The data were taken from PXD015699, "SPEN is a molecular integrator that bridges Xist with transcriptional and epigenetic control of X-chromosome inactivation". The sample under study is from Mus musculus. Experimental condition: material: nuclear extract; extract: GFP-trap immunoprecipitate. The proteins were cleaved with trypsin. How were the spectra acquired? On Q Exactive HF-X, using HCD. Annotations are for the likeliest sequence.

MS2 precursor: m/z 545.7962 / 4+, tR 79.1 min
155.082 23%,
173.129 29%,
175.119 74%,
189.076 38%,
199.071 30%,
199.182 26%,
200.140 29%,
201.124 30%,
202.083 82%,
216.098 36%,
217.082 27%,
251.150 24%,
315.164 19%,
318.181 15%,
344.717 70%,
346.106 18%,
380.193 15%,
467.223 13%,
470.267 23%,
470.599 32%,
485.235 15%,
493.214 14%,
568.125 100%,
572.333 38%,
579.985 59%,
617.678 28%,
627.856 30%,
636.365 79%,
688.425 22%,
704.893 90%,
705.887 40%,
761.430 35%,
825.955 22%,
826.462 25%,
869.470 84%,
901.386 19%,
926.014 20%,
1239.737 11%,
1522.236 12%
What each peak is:
- 175.119: y1
- 688.425: y5
- 344.717: y5++
- 572.333: y9++
- 636.365: y10++
- 704.893: y11++
- 470.267: y11+++
- 761.430: y12++
- 825.955: y13++
- 869.470: y14++
- 579.985: y14+++
- 926.014: y15++
- 617.678: y15+++
- 216.098: b3
- 627.856: y10-NH3++
- 173.129: LS-CO internal
- 199.071: SE-H2O internal
- 201.124: LS internal
- 202.083: SN internal
- 217.082: SE internal
- 251.150: LH internal
- 315.164: SNL internal
- 380.193: ELH internal
- 467.223: SELH internal
- 470.599: y11+++ iso1
- 826.462: y13++ iso1
Peptide: GASNLSELHQLLNDIMIRR [99%]
Chemical formula: C92H158N30O29S
Theoretical neutral mass: 2179.1532 Da
Precursor error: +1.2 ppm
Bonds covered: 10 of 18
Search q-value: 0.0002
Source protein: DNA annealing helicase and endonuclease ZRANB3 (Zranb3, Q6NZP1)
Species: Mus musculus
Neutral mass: 2179.156 Da
Stretches of unproven order: G1-S3, L11-D14, I15-R18